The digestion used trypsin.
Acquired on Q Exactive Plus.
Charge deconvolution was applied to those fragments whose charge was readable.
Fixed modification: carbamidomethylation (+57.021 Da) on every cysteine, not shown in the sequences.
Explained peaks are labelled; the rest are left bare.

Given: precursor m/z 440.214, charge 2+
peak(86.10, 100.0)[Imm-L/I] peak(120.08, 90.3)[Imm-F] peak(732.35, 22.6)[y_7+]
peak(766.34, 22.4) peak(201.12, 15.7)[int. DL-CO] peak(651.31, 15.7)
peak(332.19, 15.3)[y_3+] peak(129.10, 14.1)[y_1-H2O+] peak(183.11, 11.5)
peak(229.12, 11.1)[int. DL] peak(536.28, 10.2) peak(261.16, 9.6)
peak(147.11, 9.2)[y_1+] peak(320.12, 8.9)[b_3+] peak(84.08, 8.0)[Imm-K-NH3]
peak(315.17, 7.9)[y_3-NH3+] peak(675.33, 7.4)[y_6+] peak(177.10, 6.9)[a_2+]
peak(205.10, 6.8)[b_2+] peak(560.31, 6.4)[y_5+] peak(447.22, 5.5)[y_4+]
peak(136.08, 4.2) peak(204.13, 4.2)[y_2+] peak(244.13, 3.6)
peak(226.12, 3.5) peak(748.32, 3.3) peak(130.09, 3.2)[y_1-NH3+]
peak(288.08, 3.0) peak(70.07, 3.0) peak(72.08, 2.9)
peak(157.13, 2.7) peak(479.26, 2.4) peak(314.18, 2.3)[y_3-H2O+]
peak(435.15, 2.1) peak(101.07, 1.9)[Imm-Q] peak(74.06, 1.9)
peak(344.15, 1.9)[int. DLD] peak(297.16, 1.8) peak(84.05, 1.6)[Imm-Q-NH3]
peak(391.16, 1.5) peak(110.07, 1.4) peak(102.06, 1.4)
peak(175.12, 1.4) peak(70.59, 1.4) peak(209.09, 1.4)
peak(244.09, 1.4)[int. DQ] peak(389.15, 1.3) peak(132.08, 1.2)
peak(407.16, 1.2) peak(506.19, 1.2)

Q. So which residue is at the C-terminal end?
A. Residue: lysine (K).

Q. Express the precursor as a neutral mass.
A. 878.413 Da [(m/z − 1.00728) × 2].

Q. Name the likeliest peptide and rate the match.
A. FGDLDQGK
Assignment confidence: high

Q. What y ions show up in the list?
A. y1, y2, y3, y4, y5, y6 and y7.

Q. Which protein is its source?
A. tRNA sulfurtransferase (thiI, A0A7H8UKT2), residues 443 to 450.